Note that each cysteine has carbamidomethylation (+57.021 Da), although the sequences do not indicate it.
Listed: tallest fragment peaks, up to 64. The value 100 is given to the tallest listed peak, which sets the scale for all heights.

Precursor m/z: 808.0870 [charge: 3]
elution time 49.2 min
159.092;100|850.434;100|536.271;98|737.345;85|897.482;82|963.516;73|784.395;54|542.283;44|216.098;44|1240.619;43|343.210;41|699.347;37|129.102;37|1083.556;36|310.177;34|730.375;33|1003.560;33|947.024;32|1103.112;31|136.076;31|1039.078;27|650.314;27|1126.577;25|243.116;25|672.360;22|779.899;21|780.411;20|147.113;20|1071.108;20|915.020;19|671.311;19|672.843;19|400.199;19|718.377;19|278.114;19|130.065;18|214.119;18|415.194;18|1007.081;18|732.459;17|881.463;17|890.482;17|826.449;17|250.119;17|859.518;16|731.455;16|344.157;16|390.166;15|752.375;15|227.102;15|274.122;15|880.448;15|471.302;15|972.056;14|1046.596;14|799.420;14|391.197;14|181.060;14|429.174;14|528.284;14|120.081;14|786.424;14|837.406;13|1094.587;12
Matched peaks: y1 +K = 147.113, y2 +Y = 310.177, y4 +PE = 536.271, y5 +N = 650.314, y6 +S = 737.345, y7 +L = 850.434, y8 +L = 963.516, y9 +Y = 1126.577, y10 +N = 1240.619, b4 = 429.174, b6 +KN = 671.311, b7 +I = 784.395, b8 +I = 897.482, b9 +W = 1083.556, b9++ = 542.283, b12++ +VNY = 730.375, y1-H2O = 129.102, b8-NH3 = 880.448, int. VN = 214.119, int. PE = 227.102, int. NY-CO = 250.119, int. NY = 278.114, int. PEY = 390.166, int. NYL = 391.197, int. WVN = 400.199, imm. Y = 136.076, imm. W = 159.092
Best hit: NANEKNIIWVNYLLSNPEYK
How sure: 99%
Mods: none
Formula: C111H168N28O33
Mass error: +2.6 ppm
Intensity explained: 59%

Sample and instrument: Experimental condition: run type: standard. Dissociation method: HCD. The peptides are synthetic standards.